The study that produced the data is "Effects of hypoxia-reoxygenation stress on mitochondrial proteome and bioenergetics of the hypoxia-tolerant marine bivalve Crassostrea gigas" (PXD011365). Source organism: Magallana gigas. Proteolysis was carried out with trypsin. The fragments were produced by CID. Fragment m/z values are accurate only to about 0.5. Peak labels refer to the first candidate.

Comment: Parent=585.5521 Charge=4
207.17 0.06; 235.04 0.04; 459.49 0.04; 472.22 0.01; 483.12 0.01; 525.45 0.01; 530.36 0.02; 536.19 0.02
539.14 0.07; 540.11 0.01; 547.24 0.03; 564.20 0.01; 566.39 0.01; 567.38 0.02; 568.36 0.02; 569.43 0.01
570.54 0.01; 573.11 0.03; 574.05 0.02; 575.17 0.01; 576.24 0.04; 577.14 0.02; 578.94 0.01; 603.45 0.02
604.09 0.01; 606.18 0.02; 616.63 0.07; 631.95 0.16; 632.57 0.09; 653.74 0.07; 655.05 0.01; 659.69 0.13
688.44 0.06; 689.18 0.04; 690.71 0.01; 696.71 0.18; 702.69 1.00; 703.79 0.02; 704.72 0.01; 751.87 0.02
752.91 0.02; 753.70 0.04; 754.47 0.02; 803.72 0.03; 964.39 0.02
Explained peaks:
603.45 → y11^2+
631.95 → y12^2+
459.49 → y13^3+
803.72 → y15^2+
616.63 → y17^3+
659.69 → y18^3+
702.69 → y19^3+
235.04 → b2
964.39 → b8
632.57 → b11^2+
207.17 → a2
696.71 → y19-18^3+ or y19-17^3+
Best match: SFEELKTELGEGNEAMSLVKK
Chance of being right: 99%
Not ruled out: nothing close
Formula: C101H167N25O36S
Error: +2.8 ppm
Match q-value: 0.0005
Residues whose order the peaks leave open: S1-F2, L5-K6, T7-E8, G12-K21